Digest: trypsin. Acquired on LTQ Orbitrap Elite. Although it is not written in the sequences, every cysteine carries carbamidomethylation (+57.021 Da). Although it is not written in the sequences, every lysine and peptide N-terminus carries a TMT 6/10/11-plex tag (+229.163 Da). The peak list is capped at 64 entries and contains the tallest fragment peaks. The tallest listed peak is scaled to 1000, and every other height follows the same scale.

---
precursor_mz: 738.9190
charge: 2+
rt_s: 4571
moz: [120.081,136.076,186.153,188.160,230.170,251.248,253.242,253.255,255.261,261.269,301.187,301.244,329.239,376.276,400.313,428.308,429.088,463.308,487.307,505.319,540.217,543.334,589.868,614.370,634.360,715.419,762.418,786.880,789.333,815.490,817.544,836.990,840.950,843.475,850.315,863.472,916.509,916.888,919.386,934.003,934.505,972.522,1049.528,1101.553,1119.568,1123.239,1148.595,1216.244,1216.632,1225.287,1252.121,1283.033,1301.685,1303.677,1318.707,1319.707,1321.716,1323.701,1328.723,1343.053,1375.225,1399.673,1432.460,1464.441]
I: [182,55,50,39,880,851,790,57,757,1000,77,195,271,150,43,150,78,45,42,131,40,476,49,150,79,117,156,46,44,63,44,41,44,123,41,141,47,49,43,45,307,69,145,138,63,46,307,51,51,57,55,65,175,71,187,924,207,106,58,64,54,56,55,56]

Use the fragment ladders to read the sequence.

From precursor m/z 738.9190 and charge 2+, the neutral mass comes to 1475.823 Da.

The y ladder begins at 19.018 (water plus a proton) and is read from the C-terminus:
y1 376.276: +357.258 = K(+229.16)
y2 505.319: +129.043 = E
y3 634.360: +129.041 = E
y4 762.418: +128.058 = Q
y5 863.472: +101.054 = T
y6 934.505: +71.033 = A
y7 1049.528: +115.023 = D
y8 1148.595: +99.067 = V
Taking the last y ion from MH+ leaves 328.24 = V with the terminal +229.16

b ions in order from the N-terminus, measured from a proton (1.007):
b1 329.239: +328.232 = V with the terminal +229.16
b2 428.308: +99.069 = V
b3 543.334: +115.026 = D
b4 614.370: +71.036 = A
b5 715.419: +101.049 = T
b6 843.475: +128.056 = Q
b7 972.522: +129.047 = E
b8 1101.553: +129.031 = E
Last b ion to whole peptide (MH+, less water): 357.27 = K(+229.16)

Peptide matched to the spectrum: VVDATQEEK, computed mass 1475.824 Da.

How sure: very strong
Peak identities: 230.170: intact tag, 301.244: a1+, 329.239: b1+, 376.276: y1+, 400.313: a2+, 428.308: b2+, 487.307: y2-H2O+, 505.319: y2+, 543.334: b3+, 614.370: b4+, 634.360: y3+, 715.419: b5+, 762.418: y4+, 843.475: b6+, 863.472: y5+, 934.505: y6+, 972.522: b7+, 1049.528: y7+, 1101.553: b8+, 1148.595: y8+